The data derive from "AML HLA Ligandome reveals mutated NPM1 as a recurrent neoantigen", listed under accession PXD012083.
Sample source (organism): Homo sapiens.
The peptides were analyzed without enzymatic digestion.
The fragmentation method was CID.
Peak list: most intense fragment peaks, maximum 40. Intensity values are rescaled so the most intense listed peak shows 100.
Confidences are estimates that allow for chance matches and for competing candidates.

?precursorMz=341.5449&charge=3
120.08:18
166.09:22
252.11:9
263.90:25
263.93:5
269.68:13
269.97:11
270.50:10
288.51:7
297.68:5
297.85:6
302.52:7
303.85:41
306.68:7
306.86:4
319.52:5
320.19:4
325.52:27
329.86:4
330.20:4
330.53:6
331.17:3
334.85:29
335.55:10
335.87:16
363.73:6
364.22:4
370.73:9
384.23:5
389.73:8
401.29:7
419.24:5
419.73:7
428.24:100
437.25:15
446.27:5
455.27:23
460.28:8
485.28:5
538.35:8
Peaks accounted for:
m/z 401.29: y3 +RLL
m/z 538.35: y4 +H
m/z 269.68: y4 2+
m/z 384.23: b3 +NRL
m/z 485.28: b4 +T
m/z 389.73: b6 2+ +HR
m/z 446.27: b7 2+ +L
m/z 335.55: p-H2O 3+
m/z 335.87: p-NH3 3+
Candidates:
* NRLTHRLL (highly likely, 90%)
Modified residues: none
Monoisotopic mass: 1021.6145 Da
Error: -1.6 ppm
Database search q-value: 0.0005
Protein: Cytoplasmic FMR1-interacting protein 2 (CYFIP2, Q96F07)
Residues: 829-836
Species: Homo sapiens
Precursor neutral mass: 1021.613 Da
Residues the ladder does not order: N1-L3